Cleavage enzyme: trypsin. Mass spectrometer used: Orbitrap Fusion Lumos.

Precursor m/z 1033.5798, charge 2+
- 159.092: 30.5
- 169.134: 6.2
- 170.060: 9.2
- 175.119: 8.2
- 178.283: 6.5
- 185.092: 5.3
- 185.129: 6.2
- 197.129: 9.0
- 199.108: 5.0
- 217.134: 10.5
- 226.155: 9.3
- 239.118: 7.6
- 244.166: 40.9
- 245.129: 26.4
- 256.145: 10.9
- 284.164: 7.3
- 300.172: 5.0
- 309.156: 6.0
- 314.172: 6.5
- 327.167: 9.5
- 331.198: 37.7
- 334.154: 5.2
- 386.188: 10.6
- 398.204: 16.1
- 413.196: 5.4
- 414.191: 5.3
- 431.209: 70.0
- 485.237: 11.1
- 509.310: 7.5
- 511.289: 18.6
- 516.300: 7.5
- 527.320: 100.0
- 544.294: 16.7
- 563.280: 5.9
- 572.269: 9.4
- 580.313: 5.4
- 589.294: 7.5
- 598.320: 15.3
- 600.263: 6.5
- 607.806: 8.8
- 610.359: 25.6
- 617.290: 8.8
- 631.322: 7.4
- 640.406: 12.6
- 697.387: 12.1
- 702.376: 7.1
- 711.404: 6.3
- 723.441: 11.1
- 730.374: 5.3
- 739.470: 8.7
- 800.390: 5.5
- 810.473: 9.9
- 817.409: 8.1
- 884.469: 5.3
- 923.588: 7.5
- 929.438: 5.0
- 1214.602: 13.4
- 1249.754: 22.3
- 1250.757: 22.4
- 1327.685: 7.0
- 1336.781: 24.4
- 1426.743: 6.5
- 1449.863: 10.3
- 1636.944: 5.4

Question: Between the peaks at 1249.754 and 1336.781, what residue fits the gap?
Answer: The residue mass of serine (S) is 87.032, which matches the gap of 87.027.

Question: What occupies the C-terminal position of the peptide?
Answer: The residue is lysine (K).

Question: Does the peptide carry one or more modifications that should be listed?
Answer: The answer is no.

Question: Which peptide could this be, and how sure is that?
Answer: {"WPFWLSPTQAIVIPVSPK": 0.99}

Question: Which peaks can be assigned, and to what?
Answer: 244.166 y2+ +PK, 331.198 y3+ +S, 527.320 y5+ +PV, 640.406 y6+ +I, 739.470 y7+ +V, 923.588 y9+ +AI, 1249.754 y12+ +PTQ, 1336.781 y13+ +S, 1449.863 y14+ +L, 431.209 b3+ +WPF, 617.290 b4+ +W, 730.374 b5+ +L, 817.409 b6+ +S, 1214.602 b10+, 1327.685 b11+ +I, 1426.743 b12+ +V, 226.155 y2-H2O+, 314.172 y3-NH3+, 509.310 y5-H2O+, 413.196 b3-H2O+, 256.145 a2+, 589.294 a4+, 702.376 a5+, 169.134 int(PV-CO), 185.092 int(SP), 185.129 int(AI), 197.129 int(PV), 199.108 int(PT), 217.134 int(PF-CO), 245.129 int(PF), 300.172 int(WL), 309.156 int(PTQ-H2O), 327.167 int(PTQ), 334.154 int(FW), 398.204 int(PTQA), 511.289 int(PTQAI), 544.294 int(PFWL), 610.359 int(PTQAIV), 631.322 int(PFWLS), 159.092 imm W, 1250.757 y12+ 13C

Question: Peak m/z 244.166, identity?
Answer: Assignment for m/z 244.166: y2+, i.e. the last 2 residues (PK), charge 1+.

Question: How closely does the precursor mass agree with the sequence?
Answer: Theory gives m/z 1033.5773; the error is then +2.4 ppm.

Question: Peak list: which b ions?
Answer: b3, b4, b5, b6, b10, b11 and b12.